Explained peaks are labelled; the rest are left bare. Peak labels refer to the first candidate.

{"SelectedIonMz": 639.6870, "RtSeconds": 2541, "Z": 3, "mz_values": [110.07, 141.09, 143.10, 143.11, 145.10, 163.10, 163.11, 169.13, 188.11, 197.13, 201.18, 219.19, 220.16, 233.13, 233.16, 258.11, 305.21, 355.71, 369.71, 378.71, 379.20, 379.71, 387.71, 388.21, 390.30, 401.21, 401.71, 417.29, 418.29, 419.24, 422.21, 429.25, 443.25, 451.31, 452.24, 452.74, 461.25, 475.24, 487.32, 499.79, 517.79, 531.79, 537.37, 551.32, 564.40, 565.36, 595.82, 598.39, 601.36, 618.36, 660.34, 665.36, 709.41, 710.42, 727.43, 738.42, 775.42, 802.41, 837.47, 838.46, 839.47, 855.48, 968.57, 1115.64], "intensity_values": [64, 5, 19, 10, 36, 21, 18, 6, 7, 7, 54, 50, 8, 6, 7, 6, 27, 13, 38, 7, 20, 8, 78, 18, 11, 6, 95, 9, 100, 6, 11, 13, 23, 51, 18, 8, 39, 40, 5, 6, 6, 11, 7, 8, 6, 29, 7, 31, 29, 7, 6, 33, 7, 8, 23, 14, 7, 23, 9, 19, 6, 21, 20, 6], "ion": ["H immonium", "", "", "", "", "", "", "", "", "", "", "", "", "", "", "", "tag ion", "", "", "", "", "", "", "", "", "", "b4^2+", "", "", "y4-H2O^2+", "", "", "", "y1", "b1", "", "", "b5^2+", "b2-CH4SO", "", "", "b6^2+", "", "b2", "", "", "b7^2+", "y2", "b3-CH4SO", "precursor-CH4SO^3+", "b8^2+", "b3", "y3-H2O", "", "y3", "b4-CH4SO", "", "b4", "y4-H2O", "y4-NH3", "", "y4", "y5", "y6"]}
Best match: [iTRAQ8plex]-M[Oxidation]VNHFIQEFK[iTRAQ8plex]
Certainty: 0.99
Runners-up: nothing close
Formula: C74[13C]14H137N21[15N]2O22S
Bond coverage: 9 of 9
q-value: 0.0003

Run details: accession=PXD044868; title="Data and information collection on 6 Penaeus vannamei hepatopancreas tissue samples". Material from Penaeus vannamei was analysed. Experimental condition: material: hepatopancreas; treatment: white spot syndrome virus infection; time: 12 h post infection. Protein cleavage by trypsin. The instrument was Q Exactive HF.